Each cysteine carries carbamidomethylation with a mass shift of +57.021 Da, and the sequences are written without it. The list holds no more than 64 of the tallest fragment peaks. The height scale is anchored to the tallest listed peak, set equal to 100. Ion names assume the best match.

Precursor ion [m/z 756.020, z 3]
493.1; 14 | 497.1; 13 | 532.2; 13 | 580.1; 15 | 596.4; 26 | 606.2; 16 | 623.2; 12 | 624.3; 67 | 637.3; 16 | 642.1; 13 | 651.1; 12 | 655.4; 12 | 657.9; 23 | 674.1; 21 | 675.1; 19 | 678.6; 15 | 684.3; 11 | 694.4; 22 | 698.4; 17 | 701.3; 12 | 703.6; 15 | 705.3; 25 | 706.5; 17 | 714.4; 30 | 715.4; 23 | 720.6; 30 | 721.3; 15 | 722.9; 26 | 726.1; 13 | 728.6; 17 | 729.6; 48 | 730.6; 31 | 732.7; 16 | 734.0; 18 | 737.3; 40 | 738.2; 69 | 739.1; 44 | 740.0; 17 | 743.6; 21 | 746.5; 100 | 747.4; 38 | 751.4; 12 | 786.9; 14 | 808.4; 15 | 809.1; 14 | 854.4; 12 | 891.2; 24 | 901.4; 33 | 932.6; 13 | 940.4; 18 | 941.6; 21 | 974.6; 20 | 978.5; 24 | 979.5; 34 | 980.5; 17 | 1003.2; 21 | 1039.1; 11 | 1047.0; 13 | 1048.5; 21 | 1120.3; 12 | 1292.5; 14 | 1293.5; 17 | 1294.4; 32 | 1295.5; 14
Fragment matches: 729.6 -> b_16^2+, 737.3 -> b_8-18, 901.4 -> b_22^2+, 891.2 -> y_21^2+, 694.4 -> y_8 or b_15^2+, 1003.2 -> b_24^2+, 1048.5 -> y_24^2+, 941.6 -> y_22^2+, 974.6 -> b_23^2+, 637.3 -> y_7, 580.1 -> y_6, 808.4 -> y_10, 786.9 -> b_18^2+, 497.1 -> y_13^2+, 751.4 -> y_9, 684.3 -> y_16^2+
Putative peptide: AVDVTGPDGSFVQGGAGGGGGGFGSR
Probability correct: 90%
PTMs: none | Molecular formula: C95H144N30O35 | Calculated mass: 2265.0410 Da | Bond coverage: 13 of 25 | Observed mass: 2265.038 Da | Stretches of unproven order: A1-V2, D3-V4, G6-S10, F11-Q13, G14-A16, S25-R26

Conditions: Protease used: trypsin. The data were collected using CID fragmentation. The fragment scans are low resolution (about ±0.5 m/z).